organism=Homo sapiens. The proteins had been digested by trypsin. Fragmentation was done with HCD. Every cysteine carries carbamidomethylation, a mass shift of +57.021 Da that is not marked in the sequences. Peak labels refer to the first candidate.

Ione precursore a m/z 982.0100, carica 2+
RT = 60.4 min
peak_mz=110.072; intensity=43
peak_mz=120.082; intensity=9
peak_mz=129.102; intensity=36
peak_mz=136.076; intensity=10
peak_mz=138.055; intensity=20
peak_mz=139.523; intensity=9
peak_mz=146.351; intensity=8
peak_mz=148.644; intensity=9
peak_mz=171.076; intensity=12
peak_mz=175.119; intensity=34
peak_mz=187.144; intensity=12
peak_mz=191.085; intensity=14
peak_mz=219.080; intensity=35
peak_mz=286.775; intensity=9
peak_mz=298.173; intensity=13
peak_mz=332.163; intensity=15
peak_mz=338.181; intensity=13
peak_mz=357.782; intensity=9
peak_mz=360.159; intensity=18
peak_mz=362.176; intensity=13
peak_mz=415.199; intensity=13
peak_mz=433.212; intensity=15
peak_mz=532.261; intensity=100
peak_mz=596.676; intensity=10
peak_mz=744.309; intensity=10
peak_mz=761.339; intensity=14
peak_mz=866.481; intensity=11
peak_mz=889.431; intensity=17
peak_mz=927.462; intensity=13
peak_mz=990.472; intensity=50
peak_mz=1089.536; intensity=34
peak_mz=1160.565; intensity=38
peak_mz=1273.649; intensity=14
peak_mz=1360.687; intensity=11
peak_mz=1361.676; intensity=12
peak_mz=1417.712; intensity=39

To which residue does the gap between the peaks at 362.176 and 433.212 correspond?
The observed gap, 71.036, agrees with the residue mass of alanine (A), 71.037.

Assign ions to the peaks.
mz,ion
175.119,y1 +R
338.181,y2 +Y
532.261,y4 +GH
761.339,y6 +ND
889.431,y7 +K
990.472,y8 +T
1089.536,y9 +V
1160.565,y10 +A
1273.649,y11 +L
1360.687,y12 +S
1417.712,y13 +G
362.176,b3 +TLM[+15.9949]
433.212,b4 +A
744.309,y6-NH3
298.173,b3-CH4SO
415.199,b4-H2O
187.144,a2
191.085,int(M[+15.9949]A-CO)
219.080,int(M[+15.9949]A)
332.163,int(LM[+15.9949]A)
110.072,imm. H
136.076,imm. Y

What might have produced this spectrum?
TLM[+15.9949]ALGSLAVTKNDGHYR
Confidence: 99%
Lower-ranked matches: none close

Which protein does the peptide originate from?
Transgelin (TAGLN, Q01995), residues 129 to 146.

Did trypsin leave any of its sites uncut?
1 altogether: after K12.